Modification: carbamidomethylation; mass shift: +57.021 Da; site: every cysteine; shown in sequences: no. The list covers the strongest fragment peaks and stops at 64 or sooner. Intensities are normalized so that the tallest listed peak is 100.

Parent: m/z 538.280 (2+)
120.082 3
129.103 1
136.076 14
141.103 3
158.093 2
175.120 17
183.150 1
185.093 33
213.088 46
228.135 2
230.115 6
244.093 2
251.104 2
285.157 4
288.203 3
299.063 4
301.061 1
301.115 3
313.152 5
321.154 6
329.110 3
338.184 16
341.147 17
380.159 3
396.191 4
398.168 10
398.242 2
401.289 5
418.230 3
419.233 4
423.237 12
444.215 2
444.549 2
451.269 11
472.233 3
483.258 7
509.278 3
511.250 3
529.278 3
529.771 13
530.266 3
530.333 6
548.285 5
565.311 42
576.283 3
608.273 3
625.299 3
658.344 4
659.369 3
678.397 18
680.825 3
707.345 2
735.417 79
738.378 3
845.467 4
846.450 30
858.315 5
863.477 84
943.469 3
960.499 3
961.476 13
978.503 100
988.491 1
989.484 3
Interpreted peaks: y1 +R (175.120), y2 +Y (338.184), y3 +I (451.269), y4 +N (565.311), y5 +I (678.397), y6 +G (735.417), y7 +Q (863.477), y8 +D (978.503), b2 +PD (213.088), b3 +Q (341.147), b4 +G (398.168), b5 +I (511.250), b6 +N (625.299), b7 +I (738.378), y1-NH3 (158.093), y2-NH3 (321.154), y4-NH3 (548.285), y7-NH3 (846.450), y8-H2O (960.499), y8-NH3 (961.476), b4-H2O (380.159), b6-NH3 (608.273), a2 (185.093), a3 (313.152), a5 (483.258), parent-H2O(2+) (529.278), parent-NH3(2+) (529.771), IN internal (228.135), DQ internal (244.093), GIN internal (285.157), DQG internal (301.115), GINI internal (398.242), imm. Y (136.076)
First choice: PDQGINIYR
Certainty: 0.99
Other possibilities: none in contention
Modified residues: none; Cleavages seen: 8 of 8; Protein match: Actin-binding LIM protein 1 (ABLIM1, O14639); Precursor neutral mass: 1074.545 Da

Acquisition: This sample is of Homo sapiens origin. Frag. method: HCD.